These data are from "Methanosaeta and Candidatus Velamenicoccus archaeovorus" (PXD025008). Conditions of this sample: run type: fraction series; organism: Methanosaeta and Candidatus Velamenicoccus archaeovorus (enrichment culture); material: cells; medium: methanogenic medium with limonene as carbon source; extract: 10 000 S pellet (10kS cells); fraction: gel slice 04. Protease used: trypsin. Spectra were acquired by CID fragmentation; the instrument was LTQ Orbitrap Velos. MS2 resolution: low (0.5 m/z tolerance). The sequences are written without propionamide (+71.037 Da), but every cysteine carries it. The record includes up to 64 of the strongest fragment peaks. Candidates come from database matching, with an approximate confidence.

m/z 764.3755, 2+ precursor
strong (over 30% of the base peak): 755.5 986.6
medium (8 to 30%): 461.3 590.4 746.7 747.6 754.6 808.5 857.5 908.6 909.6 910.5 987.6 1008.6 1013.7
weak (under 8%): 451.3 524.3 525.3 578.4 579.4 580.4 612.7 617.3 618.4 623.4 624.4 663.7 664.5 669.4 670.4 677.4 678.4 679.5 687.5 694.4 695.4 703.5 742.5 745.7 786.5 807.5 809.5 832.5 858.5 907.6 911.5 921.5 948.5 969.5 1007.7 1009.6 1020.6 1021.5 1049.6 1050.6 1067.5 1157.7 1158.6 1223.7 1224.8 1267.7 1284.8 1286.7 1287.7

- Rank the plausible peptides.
  * QLEGNPWLEAENK (prob. 99%)

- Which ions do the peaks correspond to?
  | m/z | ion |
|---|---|
| 461.3 | y4 |
| 524.3 | b5-H2O |
| 525.3 | b5-NH3 |
| 579.4 | y10++ |
| 590.4 | y5 |
| 703.5 | y6 |
| 755.5 | precursor-H2O++ |
| 807.5 | b7-H2O |
| 808.5 | b7-NH3 |
| 809.5 | b7-NH3 M+1 |
| 921.5 | b8-NH3 |
| 969.5 | y8-NH3 |
| 986.6 | y8 |
| 987.6 | y8 M+1 |
| 1049.6 | b9-H2O |
| 1050.6 | b9-NH3 |
| 1067.5 | b9 |
| 1157.7 | y10 |
| 1158.6 | y10 M+1 |
| 1267.7 | b11 |
| 1286.7 | y11 |
| 1287.7 | y11 M+1 |

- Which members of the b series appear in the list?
  b9 and b11.